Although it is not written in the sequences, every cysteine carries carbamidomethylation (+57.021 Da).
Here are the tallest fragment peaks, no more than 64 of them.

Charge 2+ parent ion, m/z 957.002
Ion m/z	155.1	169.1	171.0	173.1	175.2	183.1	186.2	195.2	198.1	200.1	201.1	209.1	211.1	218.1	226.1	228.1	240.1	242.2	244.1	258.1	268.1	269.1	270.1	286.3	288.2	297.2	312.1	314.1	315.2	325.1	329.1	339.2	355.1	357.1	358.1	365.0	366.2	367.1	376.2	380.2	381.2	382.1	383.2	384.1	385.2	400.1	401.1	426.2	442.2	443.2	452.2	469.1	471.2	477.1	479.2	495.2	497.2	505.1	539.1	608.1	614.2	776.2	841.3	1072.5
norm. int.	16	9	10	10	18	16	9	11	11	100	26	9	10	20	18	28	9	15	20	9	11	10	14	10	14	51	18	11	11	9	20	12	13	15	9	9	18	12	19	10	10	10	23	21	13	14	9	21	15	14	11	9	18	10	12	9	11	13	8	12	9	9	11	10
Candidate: NIGDALKEPAQSLAESAAK
Confidence: very likely
Runners-up: nothing close
Calculated monoisotopic mass: 1911.9902 Da
Matched intensity: 28%
Cleavages seen: 7 of 18
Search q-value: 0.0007
Residues the ladder does not order: N1-I2, G3-D4, L6-E8, P9-Q11, S12-E15, S16-A17, A18-K19
Ion assignments: 200.1 -> a2, 211.1 -> b2-17, 218.1 -> y2, 228.1 -> b2, 268.1 -> b3-17, 376.2 -> y4, 383.2 -> b4-17, 400.1 -> b4, 471.2 -> b5, 776.2 -> y8, 841.3 -> b8, 1072.5 -> y11

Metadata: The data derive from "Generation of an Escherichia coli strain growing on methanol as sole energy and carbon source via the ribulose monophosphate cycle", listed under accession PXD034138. Organism(s): Escherichia coli. Recorded for this sample: material: cells. Protein digestion was performed with trypsin. Run on Orbitrap Fusion Lumos. Low-resolution MS/MS; allow 0.5 m/z on fragment masses.